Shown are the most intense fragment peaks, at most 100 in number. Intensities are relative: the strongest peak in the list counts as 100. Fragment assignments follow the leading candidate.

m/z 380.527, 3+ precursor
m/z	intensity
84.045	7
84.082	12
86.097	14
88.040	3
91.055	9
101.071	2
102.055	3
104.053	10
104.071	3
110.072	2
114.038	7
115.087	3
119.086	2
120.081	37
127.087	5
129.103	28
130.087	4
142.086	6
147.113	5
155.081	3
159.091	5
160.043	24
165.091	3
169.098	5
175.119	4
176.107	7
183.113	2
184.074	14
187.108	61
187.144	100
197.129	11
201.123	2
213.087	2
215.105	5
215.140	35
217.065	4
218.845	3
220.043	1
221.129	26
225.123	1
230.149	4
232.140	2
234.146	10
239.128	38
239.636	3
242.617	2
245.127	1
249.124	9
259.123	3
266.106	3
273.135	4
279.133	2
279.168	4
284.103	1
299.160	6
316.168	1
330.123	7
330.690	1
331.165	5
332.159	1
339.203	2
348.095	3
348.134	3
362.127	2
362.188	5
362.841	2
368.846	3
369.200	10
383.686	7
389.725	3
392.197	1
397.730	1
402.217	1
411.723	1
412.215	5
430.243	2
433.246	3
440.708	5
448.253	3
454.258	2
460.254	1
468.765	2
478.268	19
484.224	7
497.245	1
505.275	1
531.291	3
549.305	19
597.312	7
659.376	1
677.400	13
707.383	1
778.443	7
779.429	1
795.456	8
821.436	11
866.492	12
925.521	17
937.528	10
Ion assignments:
| m/z | ion |
|---|---|
| 175.119 | y1 +R |
| 232.140 | y2 +G |
| 369.200 | y3 +H |
| 484.224 | y4 +D |
| 242.617 | y4^2 |
| 597.312 | y5 +L |
| 299.160 | y5^2 |
| 392.197 | y6^2 +W |
| 383.686 | y6-NH3^2 |
| 440.708 | y7-NH3^2 |
| 497.245 | y8-NH3^2 |
| 225.123 | b2-H2O |
| 102.055 | a1 |
| 215.140 | a2 |
| 84.045 | imm. E-H2O |
| 86.097 | imm. L/I |
| 88.040 | imm. D |
| 110.072 | imm. H |
| 159.091 | imm. W |
Plausible peptides: {"ELNWLDHGR": "fairly confident"}
Modified residues: none | Elemental formula: C50H74N16O15 | Bonds covered: 6 of 8 | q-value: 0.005 | Taxon: Homo sapiens | Residues the ladder does not order: E1-N3
Likely interfering peptide: DVFTKAPFSK [z=3] - y1 147.113, y2 234.146, y4 478.268, y5 549.305, y6 677.400, y7 778.443

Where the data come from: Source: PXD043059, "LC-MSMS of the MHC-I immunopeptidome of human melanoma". In terms of species, the sample is from Homo sapiens. Sample conditions: extract: MHC class I immunoprecipitated peptides. A protease was not used on the sample before the peptides were measured. Analysis was carried out on orbitrap.